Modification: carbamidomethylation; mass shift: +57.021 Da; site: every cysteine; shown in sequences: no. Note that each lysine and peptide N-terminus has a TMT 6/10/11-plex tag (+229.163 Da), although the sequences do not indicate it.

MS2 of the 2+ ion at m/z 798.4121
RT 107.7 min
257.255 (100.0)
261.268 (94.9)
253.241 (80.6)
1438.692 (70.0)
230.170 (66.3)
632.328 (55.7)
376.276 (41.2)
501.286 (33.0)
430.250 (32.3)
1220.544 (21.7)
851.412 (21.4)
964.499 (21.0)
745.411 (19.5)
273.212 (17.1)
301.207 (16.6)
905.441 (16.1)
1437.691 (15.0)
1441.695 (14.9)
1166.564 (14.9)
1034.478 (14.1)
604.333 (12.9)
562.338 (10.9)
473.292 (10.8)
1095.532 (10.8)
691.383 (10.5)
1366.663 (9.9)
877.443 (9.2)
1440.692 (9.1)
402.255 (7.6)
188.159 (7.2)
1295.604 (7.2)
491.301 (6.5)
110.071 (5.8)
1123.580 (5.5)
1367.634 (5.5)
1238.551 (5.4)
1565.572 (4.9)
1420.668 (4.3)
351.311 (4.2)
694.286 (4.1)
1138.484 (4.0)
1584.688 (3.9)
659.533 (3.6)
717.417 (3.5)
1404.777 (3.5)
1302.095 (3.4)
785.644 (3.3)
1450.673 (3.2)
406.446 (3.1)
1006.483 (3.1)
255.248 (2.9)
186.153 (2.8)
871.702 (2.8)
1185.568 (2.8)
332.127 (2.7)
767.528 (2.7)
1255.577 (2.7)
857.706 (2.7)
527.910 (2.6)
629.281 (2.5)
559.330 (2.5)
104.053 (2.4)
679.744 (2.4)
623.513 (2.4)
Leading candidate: AEAMLCEADK
Est. probability: 0.99
Mods: only the fixed ones | Molecular formula: C61[13C]8H116N14[15N]2O22S2 | Monoisotopic mass: 1594.8101 Da | Error: -0.3 ppm | Matched intensity: 49% | Source protein: Plastin-3 (MGAL_10B016256, A0A8B6C763) | Residues: 329-338 | Taxon: Mytilus galloprovincialis | Precursor neutral mass: 1594.810 Da
Explained peaks: 104.053 is immonium M, 230.170 is whole tag, 273.212 is a1+, 301.207 is b1+, 332.127 is int EAM, 376.276 is y1+, 402.255 is a2+, 430.250 is b2+, 473.292 is a3+, 491.301 is y2+, 501.286 is b3+, 562.338 is y3+, 604.333 is a4+, 632.328 is b4+, 691.383 is y4+, 717.417 is a5+, 745.411 is b5+, 851.412 is y5+, 877.443 is a6+, 905.441 is b6+, 964.499 is y6+, 1006.483 is a7+, 1034.478 is b7+, 1095.532 is y7+, 1166.564 is y8+, 1220.544 is b9+, 1295.604 is y9+

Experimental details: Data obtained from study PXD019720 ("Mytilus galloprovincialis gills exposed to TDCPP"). Taxonomy: Mytilus galloprovincialis. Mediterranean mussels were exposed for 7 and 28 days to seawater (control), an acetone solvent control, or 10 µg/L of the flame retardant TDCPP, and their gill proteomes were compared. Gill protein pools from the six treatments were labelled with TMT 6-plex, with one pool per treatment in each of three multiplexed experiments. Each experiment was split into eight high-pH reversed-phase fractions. Sample conditions: run type: fraction series; material: gills; mixed conditions: control, solvent control (acetone) and TDCPP 10 µg/L at 7 and 28 days; extract: high pH reversed-phase peptide fraction; fraction: fraction 3. Proteolytic enzyme: trypsin. Instrument | LTQ Orbitrap Elite.